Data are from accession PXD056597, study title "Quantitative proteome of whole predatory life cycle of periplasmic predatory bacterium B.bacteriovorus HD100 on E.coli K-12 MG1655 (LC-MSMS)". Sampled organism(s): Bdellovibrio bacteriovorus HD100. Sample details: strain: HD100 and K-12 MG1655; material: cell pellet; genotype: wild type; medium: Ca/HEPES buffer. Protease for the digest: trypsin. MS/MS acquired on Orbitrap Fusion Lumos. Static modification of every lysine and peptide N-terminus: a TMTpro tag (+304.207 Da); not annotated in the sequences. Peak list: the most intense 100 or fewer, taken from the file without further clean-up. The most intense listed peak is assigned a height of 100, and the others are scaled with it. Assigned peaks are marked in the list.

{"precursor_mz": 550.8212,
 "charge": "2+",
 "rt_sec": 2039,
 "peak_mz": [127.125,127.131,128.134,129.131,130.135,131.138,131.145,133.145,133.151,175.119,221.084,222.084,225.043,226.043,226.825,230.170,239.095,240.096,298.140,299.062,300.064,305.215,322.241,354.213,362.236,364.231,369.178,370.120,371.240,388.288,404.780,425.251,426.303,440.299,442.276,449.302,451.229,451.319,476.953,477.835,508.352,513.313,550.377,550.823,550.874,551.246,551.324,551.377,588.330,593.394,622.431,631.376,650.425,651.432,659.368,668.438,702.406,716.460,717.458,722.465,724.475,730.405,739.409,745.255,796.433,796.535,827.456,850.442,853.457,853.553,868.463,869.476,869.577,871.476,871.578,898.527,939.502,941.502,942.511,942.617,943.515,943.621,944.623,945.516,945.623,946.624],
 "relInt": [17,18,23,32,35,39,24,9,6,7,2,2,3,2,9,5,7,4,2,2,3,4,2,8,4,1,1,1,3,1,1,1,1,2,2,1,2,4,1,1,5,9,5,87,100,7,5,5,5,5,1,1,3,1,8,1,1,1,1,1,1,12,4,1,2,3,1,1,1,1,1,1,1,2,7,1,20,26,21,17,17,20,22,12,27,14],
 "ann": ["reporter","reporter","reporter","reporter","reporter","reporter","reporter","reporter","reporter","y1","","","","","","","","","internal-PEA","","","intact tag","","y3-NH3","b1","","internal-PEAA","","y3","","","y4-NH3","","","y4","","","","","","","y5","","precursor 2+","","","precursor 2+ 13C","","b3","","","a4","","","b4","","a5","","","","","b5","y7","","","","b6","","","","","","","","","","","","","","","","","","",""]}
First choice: GPEAAPVR (99%)
Modified residues: only the fixed ones
Elemental formula: C42[13C]7H82N12[15N]2O14
Precursor mass error: -2.9 ppm
Matched intensity: 47%
Bond coverage: 6 of 7
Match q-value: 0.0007
Organism: Bdellovibrio bacteriovorus
Observed mass: 1099.628 Da
Stretches of unproven order: P2-E3